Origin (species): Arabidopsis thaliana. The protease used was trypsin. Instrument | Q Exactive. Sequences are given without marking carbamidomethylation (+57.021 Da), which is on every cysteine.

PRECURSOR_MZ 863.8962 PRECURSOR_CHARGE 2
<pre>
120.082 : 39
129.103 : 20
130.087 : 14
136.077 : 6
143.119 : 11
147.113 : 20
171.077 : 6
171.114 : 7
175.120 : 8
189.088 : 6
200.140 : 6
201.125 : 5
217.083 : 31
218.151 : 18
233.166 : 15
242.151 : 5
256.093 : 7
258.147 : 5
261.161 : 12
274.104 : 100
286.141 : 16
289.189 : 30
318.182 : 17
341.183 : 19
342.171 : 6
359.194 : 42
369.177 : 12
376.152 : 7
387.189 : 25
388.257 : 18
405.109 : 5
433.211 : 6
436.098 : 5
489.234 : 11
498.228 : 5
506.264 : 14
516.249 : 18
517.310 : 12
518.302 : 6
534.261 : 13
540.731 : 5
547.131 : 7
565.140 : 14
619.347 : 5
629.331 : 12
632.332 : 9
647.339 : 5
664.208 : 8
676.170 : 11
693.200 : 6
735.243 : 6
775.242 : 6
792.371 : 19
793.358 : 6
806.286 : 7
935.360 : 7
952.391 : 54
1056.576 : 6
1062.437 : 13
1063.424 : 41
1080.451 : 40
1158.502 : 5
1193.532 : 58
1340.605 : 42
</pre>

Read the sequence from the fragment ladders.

The uncharged mass of the precursor at m/z 863.8962 (2+) is 1725.778 Da.

For the y series, read from the C-terminus and start from water plus a proton (19.018):
y1 147.113: +128.095 = K
y2 218.151: +71.038 = A
y3 289.189: +71.038 = A
y4 388.257: +99.068 = V
y6 632.332: +244.075 = possibly D + E, or M(+15.99) + P
y7 792.371: +160.039 = C(+57.02)
y8 952.391: +160.020 = C(+57.02)
y9 1080.451: +128.060 = Q
y10 1193.532: +113.081 = L/I
y11 1340.605: +147.073 = F
Subtracting the last y ion from MH+: 386.18 = a gap, left open

We read the b series from the N-terminus, starting from a proton (1.007):
b2 217.083: +216.076 = possibly D + T, or E + S
b3 274.104: +57.021 = G
b4 387.189: +113.085 = L/I
b5 534.261: +147.072 = F
b6 647.339: +113.078 = L/I

That gives <gap 216.076>GLFLQCC<gap 244.075>VAAK; these steps do not settle the rest. Any L could be I.

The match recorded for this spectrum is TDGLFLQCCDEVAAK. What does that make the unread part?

The gap of 216.076 is TD, calculated 216.075.
The gap of 244.075 is DE, calculated 244.070.
Peptide mass: 1725.770 Da (calculated).

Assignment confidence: 99%
Identified fragments: 120.082 is Imm-F; 129.103 is y(1)-H2O; 130.087 is y(1)-NH3; 143.119 is internal GL-CO; 147.113 is y(1); 171.114 is internal GL; 189.088 is a(2); 200.140 is y(2)-H2O; 201.125 is y(2)-NH3; 217.083 is b(2); 218.151 is y(2); 233.166 is internal LF-CO; 242.151 is internal LQ; 256.093 is b(3)-H2O; 261.161 is internal LF; 274.104 is b(3); 286.141 is internal DGL; 289.189 is y(3); 318.182 is internal GLF; 359.194 is a(4); 369.177 is b(4)-H2O; 387.189 is b(4); 388.257 is y(4); 405.109 is internal CDE; 433.211 is internal DGLF; 436.098 is internal CCD; 506.264 is a(5); 516.249 is b(5)-H2O; 534.261 is b(5); 540.731 is y(9)²⁺; 565.140 is internal CCDE; 619.347 is a(6); 629.331 is b(6)-H2O; 632.332 is y(6); 647.339 is b(6); 792.371 is y(7); 935.360 is y(8)-NH3; 952.391 is y(8); 1062.437 is y(9)-H2O; 1063.424 is y(9)-NH3; 1080.451 is y(9); 1193.532 is y(10); 1340.605 is y(11)